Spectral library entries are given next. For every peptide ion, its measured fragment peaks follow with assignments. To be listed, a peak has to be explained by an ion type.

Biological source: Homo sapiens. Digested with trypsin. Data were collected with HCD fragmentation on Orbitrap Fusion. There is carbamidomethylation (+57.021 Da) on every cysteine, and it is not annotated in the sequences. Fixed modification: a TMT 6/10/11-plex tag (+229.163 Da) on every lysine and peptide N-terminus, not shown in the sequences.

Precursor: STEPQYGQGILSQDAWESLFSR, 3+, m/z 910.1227
101.071 : 9.4 "immonium Q"
120.080 : 7.8 "immonium F"
136.076 : 47.0 "immonium Y"
159.091 : 7.6 "immonium W"
175.119 : 14.5 "y1+"
186.087 : 12.5 "int. GQ"
201.124 : 4.4 "int. LS"
216.098 : 8.6 "int. SQ"
221.091 : 4.3 "int. YG"
226.118 : 11.2 "int. PQ"
230.170 : 20.6 "intact tag"
243.108 : 14.3 "int. GQG"
244.092 : 7.0 "int. QD"
245.124 : 4.7 "y2-NH3+"
262.151 : 14.4 "y2+"
331.125 : 8.5 "int. SQD"
349.151 : 8.8 "int. QYG"
406.171 : 7.3 "int. YGQG"
409.220 : 14.6 "y3+"
418.251 : 7.7 "b2+"
519.297 : 4.8 "a3+"
522.303 : 6.9 "y4+"
547.293 : 98.3 "b3+"
574.263 : 4.8 "int. PQYGQ"
609.335 : 30.0 "y5+"
644.347 : 7.1 "b4+"
720.366 : 5.8 "y6-H2O+"
738.379 : 35.8 "y6+"
744.412 : 13.9 "a5+"
772.404 : 100.0 "b5+"
907.468 : 9.1 "a6+"
924.459 : 37.4 "y7+"
935.465 : 41.0 "b6+"
992.487 : 34.2 "b7+"
995.494 : 50.9 "y8+"
1110.519 : 47.3 "y9+"
1120.547 : 27.1 "b8+"
1160.549 : 5.3 "b9-NH3+"
1177.568 : 56.1 "b9+"
1221.557 : 7.0 "y10-NH3+"
1238.583 : 29.3 "y10+"
1262.654 : 5.9 "a10+"
1290.657 : 27.2 "b10+"
1307.609 : 5.9 "y11-H2O+"
1325.612 : 91.7 "y11+"
1403.738 : 16.1 "b11+"
1420.686 : 7.8 "y12-H2O+"
1438.696 : 83.0 "y12+"
1551.781 : 7.9 "y13+"
1608.800 : 15.0 "y14+"
1793.876 : 5.4 "y16+"
Assignment confidence: firm, 99%

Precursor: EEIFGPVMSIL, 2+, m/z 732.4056
104.053 : 8.9 "immonium M"
120.081 : 8.9 "immonium F"
155.081 : 3.5 "int. GP"
169.134 : 14.4 "int. PV-CO"
173.128 : 8.8 "int. SI-CO"
197.128 : 3.7 "int. PV"
201.069 : 3.9 "int. MS-H2O"
201.123 : 4.6 "int. SI"
219.079 : 3.0 "int. MS"
230.170 : 18.4 "intact tag"
245.186 : 6.4 "y2+"
254.150 : 2.4 "int. GPV"
359.213 : 2.3 "b1+"
460.260 : 2.1 "a2+"
488.254 : 12.6 "b2+"
573.345 : 4.5 "a3+"
601.341 : 26.1 "b3+"
720.412 : 2.5 "a4+"
730.400 : 2.0 "b4-H2O+"
748.408 : 34.4 "b4+"
805.430 : 100.0 "b5+"
902.484 : 3.4 "b6+"
973.555 : 13.1 "a7+"
1001.550 : 40.8 "b7+"
1105.604 : 2.2 "y10+"
1132.590 : 6.2 "b8+"
1191.627 : 2.6 "a9+"
1201.612 : 28.5 "b9-H2O+"
1219.625 : 6.9 "b9+"
Assignment confidence: firm, 99%

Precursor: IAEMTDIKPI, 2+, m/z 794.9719
102.055 : 8.0 "immonium E"
230.170 : 100.0 "intact tag"
315.259 : 15.0 "a1+"
343.254 : 30.5 "b1+"
414.292 : 7.4 "b2+"
458.281 : 18.4 "y6++"
543.340 : 15.4 "b3+"
586.415 : 9.9 "y3+"
680.899 : 66.3 "b8++"
699.496 : 20.8 "y4+"
890.446 : 43.6 "b6+"
915.577 : 7.1 "y6+"
1003.533 : 11.7 "b7+"
1046.615 : 7.1 "y7+"
1175.655 : 8.4 "y8+"
1229.686 : 17.0 "y9-NH3+"
1246.701 : 14.4 "y9+"
Assignment confidence: firm, 99%

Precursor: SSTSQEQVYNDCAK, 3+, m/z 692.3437
101.071 : 13.0 "immonium Q"
102.055 : 12.6 "immonium E"
136.076 : 37.4 "immonium Y"
230.170 : 59.4 "intact tag"
317.202 : 8.4 "b1+"
376.275 : 89.4 "y1+"
393.141 : 7.1 "int. YND"
447.313 : 59.0 "y2+"
487.274 : 5.8 "b3-H2O+"
505.282 : 35.7 "b3+"
574.305 : 10.7 "b4-H2O+"
592.315 : 42.1 "b4+"
607.344 : 54.6 "y3+"
720.373 : 67.4 "b5+"
722.372 : 55.9 "y4+"
819.389 : 19.8 "y5-NH3+"
821.416 : 11.3 "a6+"
836.414 : 73.5 "y5+"
849.417 : 63.4 "b6+"
949.485 : 19.8 "a7+"
977.474 : 100.0 "b7+"
982.450 : 29.4 "y6-NH3+"
999.477 : 83.6 "y6+"
1059.520 : 5.6 "b8-NH3+"
1076.542 : 42.4 "b8+"
1098.544 : 14.3 "y7+"
1239.603 : 9.1 "b9+"
Assignment confidence: firm, 99%

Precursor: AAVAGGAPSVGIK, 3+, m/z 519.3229
230.170 : 56.8 "intact tag"
341.183 : 5.4 "int. PSVG"
372.244 : 5.4 "b2+"
376.276 : 62.8 "y1+"
415.271 : 16.1 "y6++"
471.313 : 13.9 "b3+"
489.360 : 19.2 "y2+"
542.350 : 10.7 "b4+"
546.381 : 100.0 "y3+"
599.372 : 7.8 "b5+"
645.450 : 25.7 "y4+"
656.393 : 66.0 "b6+"
699.435 : 17.0 "a7+"
727.431 : 90.1 "b7+"
732.484 : 21.2 "y5+"
829.536 : 15.0 "y6+"
893.505 : 11.6 "b9-H2O+"
911.514 : 6.2 "b9+"
Assignment confidence: firm, 99%